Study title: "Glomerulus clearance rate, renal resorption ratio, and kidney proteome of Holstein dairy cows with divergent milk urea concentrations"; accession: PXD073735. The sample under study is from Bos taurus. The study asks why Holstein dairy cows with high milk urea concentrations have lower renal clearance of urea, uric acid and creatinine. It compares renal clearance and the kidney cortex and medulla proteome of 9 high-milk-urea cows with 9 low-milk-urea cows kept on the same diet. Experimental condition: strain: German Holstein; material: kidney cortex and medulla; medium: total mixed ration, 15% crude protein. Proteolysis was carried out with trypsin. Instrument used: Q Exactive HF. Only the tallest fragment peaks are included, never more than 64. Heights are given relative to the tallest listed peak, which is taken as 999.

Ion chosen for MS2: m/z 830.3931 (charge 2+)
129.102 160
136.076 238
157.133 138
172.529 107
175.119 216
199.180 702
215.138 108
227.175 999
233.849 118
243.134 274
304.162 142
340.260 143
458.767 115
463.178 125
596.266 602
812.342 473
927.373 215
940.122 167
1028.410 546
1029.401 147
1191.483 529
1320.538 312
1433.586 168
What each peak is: y1 = 175.119, y2 = 304.162, y4 = 596.266, y6 = 812.342, y7 = 927.373, y8 = 1028.410, y9 = 1191.483, y10 = 1320.538, y11 = 1433.586, b2 = 227.175, b3 = 340.260, a2 = 199.180, internal-LE-CO = 215.138, internal-LE = 243.134, Imm-Y = 136.076
Proposed sequence: LLLEYTDTN[+0.9840]YEER 98%
Elemental formula: C73H110N16O28
Calculated mass: 1658.7675 Da
Backbone bonds with an ion: 9 of 12
Measured neutral mass: 1658.772 Da
Order taken from the database: T8-N9, Y10-E11